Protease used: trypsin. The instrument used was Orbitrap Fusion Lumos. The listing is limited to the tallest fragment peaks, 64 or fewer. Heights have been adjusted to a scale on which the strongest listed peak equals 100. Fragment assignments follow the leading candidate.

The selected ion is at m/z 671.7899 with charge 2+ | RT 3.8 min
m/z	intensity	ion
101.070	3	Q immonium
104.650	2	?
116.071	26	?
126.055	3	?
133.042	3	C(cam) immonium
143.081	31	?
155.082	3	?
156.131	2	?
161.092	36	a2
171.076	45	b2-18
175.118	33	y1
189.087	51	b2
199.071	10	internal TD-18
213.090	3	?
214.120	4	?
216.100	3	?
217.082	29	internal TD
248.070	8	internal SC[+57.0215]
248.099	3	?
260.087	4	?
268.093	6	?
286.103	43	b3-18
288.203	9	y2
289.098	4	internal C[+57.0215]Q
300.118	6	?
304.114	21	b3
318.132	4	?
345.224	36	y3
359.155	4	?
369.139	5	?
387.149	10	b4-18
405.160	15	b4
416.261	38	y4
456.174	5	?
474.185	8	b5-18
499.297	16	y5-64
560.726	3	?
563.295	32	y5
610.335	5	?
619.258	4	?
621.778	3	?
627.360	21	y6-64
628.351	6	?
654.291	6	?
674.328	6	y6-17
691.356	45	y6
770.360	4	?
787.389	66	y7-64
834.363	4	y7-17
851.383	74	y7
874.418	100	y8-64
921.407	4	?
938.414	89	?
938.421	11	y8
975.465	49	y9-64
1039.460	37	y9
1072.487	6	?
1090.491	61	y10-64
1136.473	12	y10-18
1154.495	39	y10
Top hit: STDTSC[+57.0215]QM[+15.9949]AGLR
Assignment confidence: confident, 99%
PTMs: carbamidomethylation on C6 and oxidation on M8
Calculated mass: 1341.5653 Da
Precursor mass error: -0.0 ppm
Share of listed intensity explained: 80%
Neutral mass: 1341.565 Da
Order not shown by the fragments: S1-T2